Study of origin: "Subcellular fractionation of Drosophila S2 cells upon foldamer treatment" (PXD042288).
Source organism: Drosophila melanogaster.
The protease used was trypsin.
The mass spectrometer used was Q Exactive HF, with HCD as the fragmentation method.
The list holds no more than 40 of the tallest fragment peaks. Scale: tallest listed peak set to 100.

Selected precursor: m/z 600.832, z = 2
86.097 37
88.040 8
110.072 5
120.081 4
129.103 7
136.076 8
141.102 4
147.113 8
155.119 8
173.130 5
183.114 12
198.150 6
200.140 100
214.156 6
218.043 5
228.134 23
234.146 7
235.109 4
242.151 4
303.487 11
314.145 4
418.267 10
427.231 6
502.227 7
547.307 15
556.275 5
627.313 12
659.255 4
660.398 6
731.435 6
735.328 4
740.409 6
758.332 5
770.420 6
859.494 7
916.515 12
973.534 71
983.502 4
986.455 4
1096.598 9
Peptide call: NIGGGAAIEAISK
Reliability: 0.99
PTMs: none | Formula: C51H89N15O18 | Calculated mass: 1199.6510 Da | Intensity explained: 65% | Bond coverage: 9 of 12 | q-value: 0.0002 | Source protein: Deoxyhypusine hydroxylase (nero, Q9V9U4) | Species: Drosophila melanogaster | Order not shown by the fragments: N1-I2, G5-A6, A10-I11
Peak assignments:
86.097 37 immonium L/I
88.040 8 none
110.072 5 none
120.081 4 none
129.103 7 y1-H2O
136.076 8 none
141.102 4 none
147.113 8 y1
155.119 8 none
173.130 5 none
183.114 12 none
198.150 6 none
200.140 100 a2
214.156 6 none
218.043 5 none
228.134 23 b2
234.146 7 y2
235.109 4 none
242.151 4 none
303.487 11 none
314.145 4 none
418.267 10 y4
427.231 6 none
502.227 7 none
547.307 15 y5
556.275 5 none
627.313 12 none
659.255 4 none
660.398 6 y6
731.435 6 y7
735.328 4 none
740.409 6 none
758.332 5 none
770.420 6 none
859.494 7 y9
916.515 12 y10
973.534 71 y11
983.502 4 none
986.455 4 none
1096.598 9 none